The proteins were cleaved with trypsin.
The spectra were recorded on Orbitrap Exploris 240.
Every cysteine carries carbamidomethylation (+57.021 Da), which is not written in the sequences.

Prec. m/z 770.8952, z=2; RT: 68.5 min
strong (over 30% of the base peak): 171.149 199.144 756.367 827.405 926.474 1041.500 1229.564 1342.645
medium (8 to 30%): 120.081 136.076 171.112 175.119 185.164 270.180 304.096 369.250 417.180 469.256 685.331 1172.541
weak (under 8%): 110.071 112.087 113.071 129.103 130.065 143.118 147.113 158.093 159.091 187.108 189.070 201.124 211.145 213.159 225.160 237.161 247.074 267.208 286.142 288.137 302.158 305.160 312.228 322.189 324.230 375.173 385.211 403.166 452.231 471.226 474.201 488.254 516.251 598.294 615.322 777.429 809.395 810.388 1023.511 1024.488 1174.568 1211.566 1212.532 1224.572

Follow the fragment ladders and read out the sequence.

A precursor at m/z 770.8952 with charge 2+ means a neutral mass of 1539.776 Da.

Here is the y series, read from the C-terminus and starting from water plus a proton (19.018):
y1 175.119: +156.101 = R
y2 322.189: +147.070 = F
y3 469.256: +147.067 = F
y4 598.294: +129.038 = E
y5 685.331: +87.037 = S
y6 756.367: +71.036 = A
y7 827.405: +71.038 = A
y8 926.474: +99.069 = V
y9 1041.500: +115.026 = D
y10 1172.541: +131.041 = M
y11 1229.564: +57.023 = G
y12 1342.645: +113.081 = L/I
How far from the last y ion to MH+? 198.14 = tentatively V + V

b-ion series, N-terminus onward, starting at 1.007 (a proton):
b2 199.144: +198.137 = tentatively V + V
b3 312.228: +113.084 = L/I
b4 369.250: +57.022 = G
b6 615.322: +246.072 = a gap that may be D + M (this step gives no order)

From these steps alone: {198.137}LGMDVAASEFFR. Leu and Ile weigh the same, so both are written L.

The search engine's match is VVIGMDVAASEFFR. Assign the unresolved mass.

Gap 198.137 -> VV (198.137)
Its calculated mass is 1539.776 Da, and the precursor gives 1539.776.

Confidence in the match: very high
Marked peaks: {"y11": 1229.564, "a2": 171.149, "y7": 827.405, "b2": 199.144, "y9": 1041.500, "y8": 926.474, "y12": 1342.645, "y6": 756.367, "y5": 685.331, "y10": 1172.541, "y1": 175.119, "internal IGMD": 417.180, "Imm-F": 120.081, "y3": 469.256, "internal GMD": 304.096, "internal VI-CO": 185.164, "b4": 369.250, "internal IG": 171.112, "internal VIG": 270.180, "y2-NH3": 305.160, "y4": 598.294, "internal MD": 247.074, "y3-NH3": 452.231, "internal GMDV": 403.166, "y2": 322.189, "y1-NH3": 158.093, "b3": 312.228, "y7-H2O": 809.395, "internal GM": 189.070, "internal IG-CO": 143.118, "internal VI": 213.159, "internal DVA": 286.142, "b6": 615.322, "y11-NH3": 1212.532, "Imm-R-NH3": 112.087}